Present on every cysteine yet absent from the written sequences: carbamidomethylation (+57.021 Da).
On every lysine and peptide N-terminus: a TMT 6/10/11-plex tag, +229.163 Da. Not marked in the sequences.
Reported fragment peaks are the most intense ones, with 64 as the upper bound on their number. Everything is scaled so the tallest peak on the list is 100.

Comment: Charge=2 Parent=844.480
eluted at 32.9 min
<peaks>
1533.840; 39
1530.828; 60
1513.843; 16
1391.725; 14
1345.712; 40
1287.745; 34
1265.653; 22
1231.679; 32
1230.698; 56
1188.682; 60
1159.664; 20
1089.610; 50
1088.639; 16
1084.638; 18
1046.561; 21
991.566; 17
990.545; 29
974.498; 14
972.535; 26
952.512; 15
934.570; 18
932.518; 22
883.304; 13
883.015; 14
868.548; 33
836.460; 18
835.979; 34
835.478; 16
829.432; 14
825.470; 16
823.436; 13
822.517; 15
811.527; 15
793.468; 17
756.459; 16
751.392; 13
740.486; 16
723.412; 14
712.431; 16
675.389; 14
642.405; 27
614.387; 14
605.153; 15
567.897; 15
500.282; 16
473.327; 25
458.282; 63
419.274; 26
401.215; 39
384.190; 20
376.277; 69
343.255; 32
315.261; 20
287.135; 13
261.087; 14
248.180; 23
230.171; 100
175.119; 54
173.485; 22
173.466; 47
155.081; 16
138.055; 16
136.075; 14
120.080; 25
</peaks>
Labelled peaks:
- y1, 175.119
- y3, 401.215
- y4, 500.282
- y8, 932.518
- y9, 1046.561
- y10, 1159.664
- y11, 1230.698
- y12, 1345.712
- b1, 343.255
- b2, 458.282
- b4, 642.405
- b7, 990.545
- b8, 1089.610
- b9, 1188.682
- b10, 1287.745
- b12, 1513.843
- y2-NH3, 287.135
- y3-NH3, 384.190
- b6-H2O, 825.470
- b7-H2O, 972.535
- a1, 315.261
- prec-H2O²⁺, 835.478
- prec-NH3²⁺, 835.979
- F immonium, 120.080
- cleaved tag, 230.171
Assignment: LDALNSFVVVPER
Estimated probability: 99%
Elemental formula: C74[13C]4H127N18[15N]O22
Calculated monoisotopic mass: 1686.9508 Da
Explained intensity: 51%
Cleavages seen: 10 of 12
Neutral mass: 1686.945 Da

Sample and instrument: The sample was prepared from Chlamydomonas reinhardtii. Cells grown in TAP or nitrogen-free TAP under continuous light at 25 °C; extracellular vesicles isolated from culture medium and proteins analysed by LC-MS/MS on an Orbitrap Fusion. Conditions of this sample: material: extracellular vesicles from culture medium. Digestion enzyme: trypsin. Instrument: Orbitrap Fusion (fragmentation by HCD).